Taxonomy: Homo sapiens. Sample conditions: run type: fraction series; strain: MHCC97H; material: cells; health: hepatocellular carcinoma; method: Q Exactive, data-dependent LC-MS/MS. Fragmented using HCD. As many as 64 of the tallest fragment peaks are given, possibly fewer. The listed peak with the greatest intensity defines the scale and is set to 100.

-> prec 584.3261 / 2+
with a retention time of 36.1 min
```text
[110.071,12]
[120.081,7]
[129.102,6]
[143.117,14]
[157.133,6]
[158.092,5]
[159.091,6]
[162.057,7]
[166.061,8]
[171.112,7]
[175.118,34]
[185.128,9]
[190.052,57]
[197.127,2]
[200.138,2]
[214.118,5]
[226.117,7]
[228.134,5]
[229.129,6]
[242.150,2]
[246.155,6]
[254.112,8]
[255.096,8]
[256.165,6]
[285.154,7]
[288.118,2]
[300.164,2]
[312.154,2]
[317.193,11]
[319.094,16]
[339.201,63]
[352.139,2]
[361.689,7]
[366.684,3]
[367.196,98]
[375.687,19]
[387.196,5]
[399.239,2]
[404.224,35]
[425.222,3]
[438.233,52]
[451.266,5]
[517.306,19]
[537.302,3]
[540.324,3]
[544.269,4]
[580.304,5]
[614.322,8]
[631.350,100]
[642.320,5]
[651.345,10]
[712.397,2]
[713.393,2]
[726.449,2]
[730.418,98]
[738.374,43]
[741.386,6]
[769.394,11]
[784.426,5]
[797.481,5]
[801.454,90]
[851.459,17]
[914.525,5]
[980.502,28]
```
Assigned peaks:
y1 +R	175.118
y2 +A	246.155
y3 +A	317.193
y4 +S	404.224
y5 +I	517.306
y6 +N	631.350
y7 +V	730.418
y8 +A	801.454
b3 +(-17.03)-QAA	254.112
b4 +L	367.196
b5 +A	438.233
b6 +V	537.302
b7 +N	651.345
b9 +IS	851.459
y1-NH3	158.092
y2-NH3	229.129
y3-NH3	300.164
y4-NH3	387.196
y6-NH3	614.322
y7-NH3	713.393
y8-NH3	784.426
a3	226.117
a4	339.201
int. AV-CO	143.117
int. AL-CO	157.133
int. AV	171.112
int. AL	185.128
int. NI-CO	200.138
int. VN	214.118
int. NI	228.134
int. AAL	256.165
int. AVN	285.154
Peptide: (-17.03)-QAALAVNISAAR
Match confidence: 0.99
Other candidates: -
Molecular formula: C50H86N16O16
Monoisotopic mass: 1166.6408 Da
Explained intensity: 72%
Taxon: Homo sapiens